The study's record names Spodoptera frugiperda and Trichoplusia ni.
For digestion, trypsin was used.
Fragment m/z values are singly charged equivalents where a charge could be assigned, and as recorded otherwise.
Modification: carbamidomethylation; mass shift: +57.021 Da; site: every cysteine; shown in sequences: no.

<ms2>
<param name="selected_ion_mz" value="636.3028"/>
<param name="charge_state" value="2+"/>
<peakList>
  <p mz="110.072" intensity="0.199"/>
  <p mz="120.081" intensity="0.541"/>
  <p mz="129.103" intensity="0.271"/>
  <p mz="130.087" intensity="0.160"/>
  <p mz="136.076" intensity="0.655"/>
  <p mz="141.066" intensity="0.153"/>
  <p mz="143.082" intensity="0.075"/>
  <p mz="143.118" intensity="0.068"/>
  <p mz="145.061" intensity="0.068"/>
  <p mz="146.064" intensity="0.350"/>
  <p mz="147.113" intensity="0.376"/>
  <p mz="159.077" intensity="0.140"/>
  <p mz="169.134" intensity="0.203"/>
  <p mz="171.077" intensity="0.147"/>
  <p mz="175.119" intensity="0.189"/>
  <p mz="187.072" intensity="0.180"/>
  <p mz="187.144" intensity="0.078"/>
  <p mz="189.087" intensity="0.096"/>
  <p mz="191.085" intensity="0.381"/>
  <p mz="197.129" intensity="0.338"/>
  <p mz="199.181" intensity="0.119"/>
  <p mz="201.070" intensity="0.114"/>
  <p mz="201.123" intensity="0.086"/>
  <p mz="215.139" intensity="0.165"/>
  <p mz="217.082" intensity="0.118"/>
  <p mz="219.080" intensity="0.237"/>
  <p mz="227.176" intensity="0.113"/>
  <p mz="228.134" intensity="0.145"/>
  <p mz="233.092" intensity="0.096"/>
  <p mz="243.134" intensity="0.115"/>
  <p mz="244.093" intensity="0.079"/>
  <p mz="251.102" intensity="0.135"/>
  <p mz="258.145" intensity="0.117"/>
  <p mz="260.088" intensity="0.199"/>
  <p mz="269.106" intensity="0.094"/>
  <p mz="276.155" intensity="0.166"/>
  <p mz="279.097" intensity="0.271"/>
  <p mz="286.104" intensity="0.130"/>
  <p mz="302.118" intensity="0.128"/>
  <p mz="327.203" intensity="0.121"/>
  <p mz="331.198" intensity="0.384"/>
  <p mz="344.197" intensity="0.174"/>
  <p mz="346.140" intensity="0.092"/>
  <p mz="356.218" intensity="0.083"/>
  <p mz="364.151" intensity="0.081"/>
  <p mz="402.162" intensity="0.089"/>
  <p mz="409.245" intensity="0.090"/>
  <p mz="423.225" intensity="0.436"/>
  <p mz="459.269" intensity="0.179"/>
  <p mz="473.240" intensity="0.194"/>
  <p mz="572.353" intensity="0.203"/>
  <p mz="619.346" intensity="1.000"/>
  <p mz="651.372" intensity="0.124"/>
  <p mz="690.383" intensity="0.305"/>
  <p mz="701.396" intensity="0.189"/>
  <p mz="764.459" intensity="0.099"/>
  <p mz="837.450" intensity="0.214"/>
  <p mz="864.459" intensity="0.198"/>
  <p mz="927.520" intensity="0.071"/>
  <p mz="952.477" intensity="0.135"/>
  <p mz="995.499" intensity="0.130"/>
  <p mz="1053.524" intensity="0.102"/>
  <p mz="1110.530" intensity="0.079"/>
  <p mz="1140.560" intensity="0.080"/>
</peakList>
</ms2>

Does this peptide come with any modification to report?
No, there is none to report.

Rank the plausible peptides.
* MSTDFAPVFEK	0.99

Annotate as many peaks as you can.
619.346 = y(5) | 120.081 = F immonium | 423.225 = y(3) | 191.085 = a(2) | 147.113 = y(1) | 690.383 = y(6) | 129.103 = y(1)-H2O | 219.080 = b(2) | 837.450 = y(7) | 473.240 = PVFE internal | 344.197 = PVF internal | 276.155 = y(2) | 130.087 = y(1)-NH3 | 952.477 = y(8) | 302.118 = b(3)-H2O | 258.145 = y(2)-H2O | 201.070 = b(2)-H2O | 1053.524 = y(9) | 346.140 = TDF-H2O internal | 364.151 = TDF internal | 1140.560 = y(10)

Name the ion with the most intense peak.
Identity of m/z 619.346: y(5) - the last 5 residues (PVFEK), charge 1+.

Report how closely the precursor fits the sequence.
The theoretical m/z is 636.3025, which gives an error of +0.5 ppm.

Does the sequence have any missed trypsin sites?
Missed cleavages: none.